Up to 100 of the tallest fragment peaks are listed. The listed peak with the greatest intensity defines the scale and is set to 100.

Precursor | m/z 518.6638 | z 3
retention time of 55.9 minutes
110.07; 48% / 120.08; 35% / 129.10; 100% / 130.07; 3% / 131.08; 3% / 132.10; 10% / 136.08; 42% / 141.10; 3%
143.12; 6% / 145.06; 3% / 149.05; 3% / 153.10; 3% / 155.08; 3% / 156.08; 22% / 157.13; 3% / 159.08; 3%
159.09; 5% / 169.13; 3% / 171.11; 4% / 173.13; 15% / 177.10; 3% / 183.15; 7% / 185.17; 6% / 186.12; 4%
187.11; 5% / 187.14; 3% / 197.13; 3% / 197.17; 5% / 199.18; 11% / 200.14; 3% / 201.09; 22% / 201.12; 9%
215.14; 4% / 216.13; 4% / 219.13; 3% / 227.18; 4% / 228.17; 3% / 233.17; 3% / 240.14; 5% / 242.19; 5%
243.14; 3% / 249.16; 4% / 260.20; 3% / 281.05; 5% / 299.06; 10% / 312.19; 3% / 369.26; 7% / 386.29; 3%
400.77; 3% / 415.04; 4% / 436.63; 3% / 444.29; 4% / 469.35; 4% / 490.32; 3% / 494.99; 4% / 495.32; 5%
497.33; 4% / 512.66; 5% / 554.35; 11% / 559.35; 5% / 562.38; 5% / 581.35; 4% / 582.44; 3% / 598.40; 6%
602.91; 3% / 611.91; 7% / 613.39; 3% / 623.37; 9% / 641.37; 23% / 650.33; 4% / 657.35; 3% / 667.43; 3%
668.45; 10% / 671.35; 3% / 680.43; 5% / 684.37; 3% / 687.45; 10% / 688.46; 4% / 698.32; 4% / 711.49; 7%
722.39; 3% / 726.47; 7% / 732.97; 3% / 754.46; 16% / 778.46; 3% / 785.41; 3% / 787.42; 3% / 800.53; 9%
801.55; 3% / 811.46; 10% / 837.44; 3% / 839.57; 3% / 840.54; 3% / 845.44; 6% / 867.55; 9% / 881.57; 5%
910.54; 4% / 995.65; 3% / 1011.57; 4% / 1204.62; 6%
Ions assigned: 559.35 (y5); 687.45 (y6); 800.53 (y7); 400.77 (y7(2+)); 369.26 (b3); 497.33 (b4); 249.16 (b4(2+)); 554.35 (b5); 641.37 (b6); 754.46 (b7); 867.55 (b8); 995.65 (b9); 562.38 (b10(2+)); 611.91 (b11(2+)); 668.45 (b12(2+)); 732.97 (b13(2+)); 201.09 (y2-H2O); 623.37 (b6-H2O); 312.19 (b6-H2O(2+)); 602.91 (b11-H2O(2+)); 726.47 (a7); 512.66 (p-H2O(3+)); 469.35 (LKKV internal)
Top hit: RLVQGSILKKVLEA, 99%
Molecular formula: C70H128N20O19 | Monoisotopic mass: 1552.9665 Da | Precursor error: +2.0 ppm | Intensity explained: 24%

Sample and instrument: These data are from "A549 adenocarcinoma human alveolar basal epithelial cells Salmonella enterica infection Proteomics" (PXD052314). Species in the dataset: Escherichia coli and Homo sapiens. A549 cells infected with Salmonella enterica; MAPP proteasome-peptide isolation, proteasome pull-down and whole-cell extract; trypsin digestion for shotgun; label-free LC-MS/MS on Orbitrap Exploris 480. Recorded for this sample: strain: A549; material: cells. Digestion protocol: none (no protease). Setup: Orbitrap Exploris 480, HCD.